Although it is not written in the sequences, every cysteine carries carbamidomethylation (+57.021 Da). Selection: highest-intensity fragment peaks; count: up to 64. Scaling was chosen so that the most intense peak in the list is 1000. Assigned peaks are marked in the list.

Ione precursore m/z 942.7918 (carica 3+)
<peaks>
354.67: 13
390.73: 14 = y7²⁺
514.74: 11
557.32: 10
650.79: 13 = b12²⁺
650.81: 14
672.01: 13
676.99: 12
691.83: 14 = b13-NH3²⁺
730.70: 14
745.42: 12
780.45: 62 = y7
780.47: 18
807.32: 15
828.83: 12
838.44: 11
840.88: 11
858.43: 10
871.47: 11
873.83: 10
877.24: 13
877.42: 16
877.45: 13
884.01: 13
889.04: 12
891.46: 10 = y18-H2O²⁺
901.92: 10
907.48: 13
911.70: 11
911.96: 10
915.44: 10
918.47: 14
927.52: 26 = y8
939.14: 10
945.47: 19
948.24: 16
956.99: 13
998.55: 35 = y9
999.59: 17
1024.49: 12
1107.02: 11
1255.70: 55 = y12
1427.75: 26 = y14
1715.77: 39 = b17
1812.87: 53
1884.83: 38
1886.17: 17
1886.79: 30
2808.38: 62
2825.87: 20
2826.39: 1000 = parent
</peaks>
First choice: LVRPDDTDDADSVGDGSLAFPNHVSVK (confidence 0.60); or something else (confidence 0.40)
Neutral mass: 2825.354 Da

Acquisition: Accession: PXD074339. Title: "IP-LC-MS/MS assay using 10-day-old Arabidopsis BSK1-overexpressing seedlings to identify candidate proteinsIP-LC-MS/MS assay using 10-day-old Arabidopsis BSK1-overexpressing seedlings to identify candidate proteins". The material is from Arabidopsis thaliana. Seedling proteins extracted in sucrose/Tris buffer, anti-GFP magnetic bead immunoprecipitation, DTT reduction, iodoacetamide alkylation, trypsin digestion; Easy-nLC 1200 coupled to timsTOF Pro LC-MS/MS. The enzyme used for digestion was trypsin. The fragmentation method was CID, and the measurements were made on timsTOF Pro.